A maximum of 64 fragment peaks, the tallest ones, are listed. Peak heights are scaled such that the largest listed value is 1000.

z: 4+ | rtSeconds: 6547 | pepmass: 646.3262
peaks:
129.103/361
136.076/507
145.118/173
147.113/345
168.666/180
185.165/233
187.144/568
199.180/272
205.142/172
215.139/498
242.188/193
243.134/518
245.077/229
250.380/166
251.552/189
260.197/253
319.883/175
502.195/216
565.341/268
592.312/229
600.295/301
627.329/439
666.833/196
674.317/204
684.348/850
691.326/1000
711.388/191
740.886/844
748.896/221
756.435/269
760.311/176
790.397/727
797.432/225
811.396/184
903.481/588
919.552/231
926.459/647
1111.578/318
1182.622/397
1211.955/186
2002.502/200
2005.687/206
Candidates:
1. TIAEC(cam)VADELINAAK(cam)GSSNSYAIK (low, 40%)
Observed mass: 2581.276 Da
Labelled peaks: y13^2+ = 684.348, y14^2+ = 740.886, y9 = 926.459, a2 = 187.144, EL internal = 243.134, immonium Y = 136.076, b2 = 215.139, y12^2+ = 627.329, y11 = 1182.622, y1-H2O = 129.103, y1 = 147.113, y10 = 1111.578, y2 = 260.197, DE internal = 245.077, y15^2+ = 797.432, b6 = 674.317, y2-H2O = 242.188

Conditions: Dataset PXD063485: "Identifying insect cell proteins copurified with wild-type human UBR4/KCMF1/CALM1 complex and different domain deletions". The sample was obtained from Trichoplusia ni. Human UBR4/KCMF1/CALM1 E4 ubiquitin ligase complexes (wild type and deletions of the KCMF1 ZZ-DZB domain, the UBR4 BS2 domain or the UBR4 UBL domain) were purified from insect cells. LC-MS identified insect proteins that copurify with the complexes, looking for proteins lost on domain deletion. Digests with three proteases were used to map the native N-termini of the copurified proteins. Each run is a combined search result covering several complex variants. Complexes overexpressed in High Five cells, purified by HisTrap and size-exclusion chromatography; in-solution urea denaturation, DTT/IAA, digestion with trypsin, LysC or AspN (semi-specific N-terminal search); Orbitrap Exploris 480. Recorded for this sample: strain: High Five cells; material: purified recombinant human UBR4/KCMF1/CALM1 complex with copurified insect proteins; extract: HisTrap affinity and size-exclusion purification. Peptides were produced with trypsin as the protease. These are HCD spectra acquired on Orbitrap Exploris 480.